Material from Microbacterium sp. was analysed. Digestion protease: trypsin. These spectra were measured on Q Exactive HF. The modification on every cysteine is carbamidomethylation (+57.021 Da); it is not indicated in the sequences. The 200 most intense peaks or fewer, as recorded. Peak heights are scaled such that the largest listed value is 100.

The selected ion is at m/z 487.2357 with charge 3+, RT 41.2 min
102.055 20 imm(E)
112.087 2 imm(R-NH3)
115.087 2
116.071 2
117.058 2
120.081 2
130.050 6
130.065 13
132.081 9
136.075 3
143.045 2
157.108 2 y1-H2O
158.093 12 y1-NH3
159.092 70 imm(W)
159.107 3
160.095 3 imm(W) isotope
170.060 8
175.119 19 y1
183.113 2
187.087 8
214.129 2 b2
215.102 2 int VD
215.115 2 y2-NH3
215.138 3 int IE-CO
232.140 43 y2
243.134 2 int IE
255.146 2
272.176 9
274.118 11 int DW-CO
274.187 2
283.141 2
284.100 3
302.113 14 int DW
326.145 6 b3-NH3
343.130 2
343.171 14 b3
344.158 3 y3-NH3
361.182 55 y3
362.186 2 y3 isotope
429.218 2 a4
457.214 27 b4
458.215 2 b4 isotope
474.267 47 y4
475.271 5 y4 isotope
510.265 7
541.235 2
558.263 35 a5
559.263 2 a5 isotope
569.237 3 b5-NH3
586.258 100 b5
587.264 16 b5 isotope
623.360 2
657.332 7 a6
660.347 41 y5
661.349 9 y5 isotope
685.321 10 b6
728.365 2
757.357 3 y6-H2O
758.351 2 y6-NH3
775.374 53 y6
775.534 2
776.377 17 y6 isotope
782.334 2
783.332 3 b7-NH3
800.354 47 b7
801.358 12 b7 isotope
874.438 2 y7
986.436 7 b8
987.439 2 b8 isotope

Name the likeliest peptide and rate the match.
RGENEVDWIEGR
P(correct): 99%